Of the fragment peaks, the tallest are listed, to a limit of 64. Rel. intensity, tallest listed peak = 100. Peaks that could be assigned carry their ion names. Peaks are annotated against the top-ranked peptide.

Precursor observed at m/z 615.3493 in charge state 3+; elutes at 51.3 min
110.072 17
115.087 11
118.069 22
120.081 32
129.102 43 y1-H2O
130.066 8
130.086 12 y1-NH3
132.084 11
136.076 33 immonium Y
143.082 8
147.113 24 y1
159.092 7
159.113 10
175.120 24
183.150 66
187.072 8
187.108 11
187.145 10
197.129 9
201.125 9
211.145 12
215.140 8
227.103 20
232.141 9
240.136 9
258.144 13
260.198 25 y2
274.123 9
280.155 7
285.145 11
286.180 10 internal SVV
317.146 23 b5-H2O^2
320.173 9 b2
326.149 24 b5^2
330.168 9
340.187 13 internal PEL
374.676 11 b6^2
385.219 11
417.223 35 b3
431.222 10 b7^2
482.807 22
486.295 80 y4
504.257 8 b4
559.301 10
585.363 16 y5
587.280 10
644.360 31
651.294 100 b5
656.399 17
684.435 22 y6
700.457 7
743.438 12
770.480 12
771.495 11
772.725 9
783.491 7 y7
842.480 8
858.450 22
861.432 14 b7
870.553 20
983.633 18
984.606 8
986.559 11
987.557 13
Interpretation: YRPSM(+15.99)PILSVVVPELK
Confidence: 0.99
Elemental formula: C85H142N20O23S | Calculated monoisotopic mass: 1843.0277 Da | Intensity explained: 45% | Cleavages seen: 12 of 15 | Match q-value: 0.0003

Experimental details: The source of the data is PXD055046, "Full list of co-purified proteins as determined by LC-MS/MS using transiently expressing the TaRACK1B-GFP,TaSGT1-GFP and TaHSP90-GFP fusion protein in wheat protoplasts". Sample origin: Triticum aestivum. The sample: material: protoplasts; genotype: transient expression of TaSGT1-GFP; treatment: bait TaSGT1-GFP; time: 16 h after transfection; extract: immunoprecipitation eluate. Digestion protease: trypsin. The peptide ions were fragmented by HCD.